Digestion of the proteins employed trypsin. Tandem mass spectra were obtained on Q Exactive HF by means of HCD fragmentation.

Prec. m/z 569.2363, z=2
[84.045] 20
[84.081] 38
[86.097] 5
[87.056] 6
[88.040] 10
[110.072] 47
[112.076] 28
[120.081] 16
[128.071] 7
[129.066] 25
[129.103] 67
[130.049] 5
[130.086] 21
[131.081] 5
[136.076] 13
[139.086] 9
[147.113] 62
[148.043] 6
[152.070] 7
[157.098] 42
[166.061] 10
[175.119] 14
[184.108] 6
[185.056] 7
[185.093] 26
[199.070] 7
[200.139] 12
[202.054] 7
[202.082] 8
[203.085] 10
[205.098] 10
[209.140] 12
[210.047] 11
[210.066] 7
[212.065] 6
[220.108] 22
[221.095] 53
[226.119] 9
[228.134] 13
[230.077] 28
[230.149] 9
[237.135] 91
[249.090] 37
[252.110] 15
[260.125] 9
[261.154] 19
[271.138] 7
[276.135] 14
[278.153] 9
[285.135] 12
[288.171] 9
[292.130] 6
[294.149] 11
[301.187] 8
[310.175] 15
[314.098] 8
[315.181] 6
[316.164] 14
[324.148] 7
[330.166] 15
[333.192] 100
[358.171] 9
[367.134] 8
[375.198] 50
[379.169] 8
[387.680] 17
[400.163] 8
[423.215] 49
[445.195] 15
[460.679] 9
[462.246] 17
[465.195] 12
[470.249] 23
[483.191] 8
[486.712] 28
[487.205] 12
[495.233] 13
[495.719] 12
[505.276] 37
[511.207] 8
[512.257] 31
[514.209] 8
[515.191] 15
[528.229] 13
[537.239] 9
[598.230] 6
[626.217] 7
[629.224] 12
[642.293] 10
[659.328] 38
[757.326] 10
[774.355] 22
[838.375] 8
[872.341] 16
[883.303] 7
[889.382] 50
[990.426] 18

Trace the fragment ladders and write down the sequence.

With m/z 569.2363 and charge 2+, the precursor has a neutral mass of 1136.458 Da.

y ions, from the C-terminus, starting at water plus a proton (19.018):
y1 147.113: +128.095 = K
y2 261.154: +114.041 = N
y3 375.198: +114.044 = N
y4 512.257: +137.059 = H
y5 659.328: +147.071 = F
y6 774.355: +115.027 = D
y7 889.382: +115.027 = perhaps D
y8 990.426: +101.044 = T
From: last y ion; to: whole peptide (MH+); difference: 147.04 = M(+15.99)

b series | from N-terminus | start H+ (1.007):
b2 249.090: +248.083 = maybe M(+15.99) + T; order not shown
b ion 626.217: +377.127 = an unread stretch

From these steps alone: M[+15.9949]T[115.027]DFHNNK.

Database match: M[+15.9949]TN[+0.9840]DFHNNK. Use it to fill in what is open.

- N[+0.9840]: calculated 115.027, observed 115.027
The peptide's calculated mass is 1136.456 Da.

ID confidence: secure
Marked peaks: 129.103 (y1-H2O), 147.113 (y1), 221.095 (a2), 889.382 (y7), 375.198 (y3), 110.072 (immonium H), 659.328 (y5), 84.081 (immonium K-NH3), 249.090 (b2), 512.257 (y4), 486.712 (y8-H2O++), 185.093 (b2-CH4SO), 774.355 (y6), 130.086 (y1-NH3), 261.154 (y2), 990.426 (y8), 387.680 (y6++), 120.081 (immonium F), 515.191 (internal N[+0.9840]DFH), 445.195 (y7++), 330.166 (y5++), 495.233 (y4-NH3), 487.205 (y8-NH3++), 495.719 (y8++), 642.293 (y5-NH3), 88.040 (immonium D), 757.326 (y6-NH3), 537.239 (precursor-CH4SO++), 358.171 (y3-NH3), 400.163 (internal DFH), 379.169 (y6-NH3++), 626.217 (b5), 87.056 (immonium N)